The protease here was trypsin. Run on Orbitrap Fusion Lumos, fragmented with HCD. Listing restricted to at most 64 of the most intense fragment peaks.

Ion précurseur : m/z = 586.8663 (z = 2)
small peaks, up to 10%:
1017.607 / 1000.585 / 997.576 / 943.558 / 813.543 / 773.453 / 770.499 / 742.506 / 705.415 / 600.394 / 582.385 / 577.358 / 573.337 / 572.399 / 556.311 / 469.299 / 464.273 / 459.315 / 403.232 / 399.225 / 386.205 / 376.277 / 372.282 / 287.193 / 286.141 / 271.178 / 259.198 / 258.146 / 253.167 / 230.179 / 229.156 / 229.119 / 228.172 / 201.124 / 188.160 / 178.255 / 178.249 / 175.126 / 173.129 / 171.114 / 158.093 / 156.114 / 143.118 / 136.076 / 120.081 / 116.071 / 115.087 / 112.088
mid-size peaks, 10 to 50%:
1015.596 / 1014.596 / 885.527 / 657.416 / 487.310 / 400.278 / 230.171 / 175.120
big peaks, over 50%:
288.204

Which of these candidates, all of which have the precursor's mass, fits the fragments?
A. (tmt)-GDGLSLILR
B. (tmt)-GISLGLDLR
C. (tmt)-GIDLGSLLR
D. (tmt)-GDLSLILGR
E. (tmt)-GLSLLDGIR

Select B ((tmt)-GISLGLDLR). Count the b and y ions that match: 4 for A, 12 for B, 6 for C, 2 for D and 9 for E.

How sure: secure, 99%
Fragment annotation: y2 (288.20); b7 (885.53); y1 (175.12); b5 (657.42); b3 (487.31); whole tag (230.17); b2 (400.28); b1 (287.19); a2 (372.28); y2-NH3 (271.18); b4 (600.39); b6 (770.50); y1-NH3 (158.09); int(IS) (201.12); a4 (572.40); y7 (773.45); y3-NH3 (386.21); int(GLD) (286.14); b3-H2O (469.30); a6 (742.51); a1 (259.20); a3 (459.32); int(LD) (229.12); int(LG-CO) (143.12); y5 (573.34); y3 (403.23); int(SLG) (258.15); int(IS-CO) (173.13); int(LG) (171.11); y5-NH3 (556.31); int(LGLD) (399.23); Imm-R-NH3 (112.09); b4-H2O (582.39)